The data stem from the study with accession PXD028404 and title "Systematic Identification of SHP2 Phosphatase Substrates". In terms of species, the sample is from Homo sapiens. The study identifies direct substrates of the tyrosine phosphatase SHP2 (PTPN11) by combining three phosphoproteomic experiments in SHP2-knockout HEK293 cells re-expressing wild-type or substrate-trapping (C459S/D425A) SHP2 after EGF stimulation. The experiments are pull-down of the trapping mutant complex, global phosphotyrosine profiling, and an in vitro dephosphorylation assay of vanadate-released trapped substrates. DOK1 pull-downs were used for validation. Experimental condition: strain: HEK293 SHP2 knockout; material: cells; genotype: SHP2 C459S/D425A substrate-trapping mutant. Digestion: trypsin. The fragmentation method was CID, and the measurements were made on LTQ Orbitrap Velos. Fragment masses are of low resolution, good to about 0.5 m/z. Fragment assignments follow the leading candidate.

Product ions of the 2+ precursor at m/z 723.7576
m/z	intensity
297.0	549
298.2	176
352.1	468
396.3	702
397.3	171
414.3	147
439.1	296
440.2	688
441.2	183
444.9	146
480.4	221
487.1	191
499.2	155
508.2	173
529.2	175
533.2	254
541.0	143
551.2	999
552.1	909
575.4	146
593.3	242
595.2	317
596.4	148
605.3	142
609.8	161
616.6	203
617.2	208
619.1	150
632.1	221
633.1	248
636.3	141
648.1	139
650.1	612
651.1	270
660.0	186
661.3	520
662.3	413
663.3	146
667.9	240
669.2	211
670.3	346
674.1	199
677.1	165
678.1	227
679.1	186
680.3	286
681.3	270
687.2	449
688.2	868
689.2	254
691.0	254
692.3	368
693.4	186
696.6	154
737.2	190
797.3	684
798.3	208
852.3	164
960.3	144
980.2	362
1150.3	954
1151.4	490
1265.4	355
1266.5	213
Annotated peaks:
* 297.0 = y2
* 595.2 = y5
* 797.3 = y7
* 960.3 = y8
* 487.1 = b3
* 650.1 = b4
* 737.2 = b5
* 852.3 = b6
* 980.2 = b7
* 1150.3 = b9
* 1265.4 = b10
* 632.1 = b4-H2O
* 633.1 = b4-NH3
* 651.1 = b4 iso1
* 798.3 = y7 iso1
* 1151.4 = b9 iso1
* 1266.5 = b10 iso1
Shortlist:
  DY(ph)QYSDQGIDY (probable)
  DYQY(ph)SDQGIDY (unlikely)
Positional isomers that this scan does not fully resolve.
PTMs: phosphorylation on Y2 | Molecular formula: C60H80N13O27P | Precursor error: -1.2 ppm | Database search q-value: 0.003 | Protein: Calponin-3 (CNN3, Q15417) | Taxon: Homo sapiens | Order taken from the database: D1-Q3, G8-I9